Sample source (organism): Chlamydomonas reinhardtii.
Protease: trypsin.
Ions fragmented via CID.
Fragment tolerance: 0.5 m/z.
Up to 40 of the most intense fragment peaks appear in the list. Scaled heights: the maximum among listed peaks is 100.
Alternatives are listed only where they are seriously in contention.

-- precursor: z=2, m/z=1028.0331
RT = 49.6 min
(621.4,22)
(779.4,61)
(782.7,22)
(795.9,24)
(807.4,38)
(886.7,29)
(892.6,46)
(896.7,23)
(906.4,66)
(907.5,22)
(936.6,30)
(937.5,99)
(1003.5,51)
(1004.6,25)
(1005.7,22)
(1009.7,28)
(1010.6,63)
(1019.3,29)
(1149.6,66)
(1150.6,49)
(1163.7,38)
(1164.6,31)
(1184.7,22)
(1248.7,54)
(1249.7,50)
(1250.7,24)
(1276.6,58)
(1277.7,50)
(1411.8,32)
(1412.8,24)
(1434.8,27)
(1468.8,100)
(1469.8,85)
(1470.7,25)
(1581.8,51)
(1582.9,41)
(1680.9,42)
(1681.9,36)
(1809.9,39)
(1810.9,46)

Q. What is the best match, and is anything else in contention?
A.
1. KGQC(cam)IGYVEQLGTFVEVK (confidence 99%)

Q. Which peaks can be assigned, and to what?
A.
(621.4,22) y5
(779.4,61) y7
(782.7,22) y14-H2O^2 or b14-H2O^2
(795.9,24) unknown
(807.4,38) b7
(886.7,29) unknown
(892.6,46) y8
(896.7,23) b16-H2O^2
(906.4,66) b8
(907.5,22) b8 iso1
(936.6,30) unknown
(937.5,99) unknown
(1003.5,51) unknown
(1004.6,25) unknown
(1005.7,22) unknown
(1009.7,28) unknown
(1010.6,63) unknown
(1019.3,29) p-H2O^2
(1149.6,66) y10
(1150.6,49) y10 iso1
(1163.7,38) b10
(1164.6,31) b10 iso1
(1184.7,22) unknown
(1248.7,54) y11
(1249.7,50) y11 iso1
(1250.7,24) unknown
(1276.6,58) b11
(1277.7,50) b11 iso1
(1411.8,32) y12
(1412.8,24) y12 iso1
(1434.8,27) b13
(1468.8,100) y13
(1469.8,85) y13 iso1
(1470.7,25) unknown
(1581.8,51) y14 or b14
(1582.9,41) unknown
(1680.9,42) b15
(1681.9,36) b15 iso1
(1809.9,39) b16
(1810.9,46) b16 iso1

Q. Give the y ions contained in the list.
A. y5, y7, y8, y10, y11, y12 and y13.

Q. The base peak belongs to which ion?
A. m/z 1468.8 is labelled y13, which refers to the last 13 residues (GYVEQLGTFVEVK), charge 1+.

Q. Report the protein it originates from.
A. Lipoyl-binding domain-containing protein (CHLRE_01g037850v5, A0A2K3E776), residues 172 to 189.

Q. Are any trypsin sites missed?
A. Missed cleavages: 1; C-terminal to K1.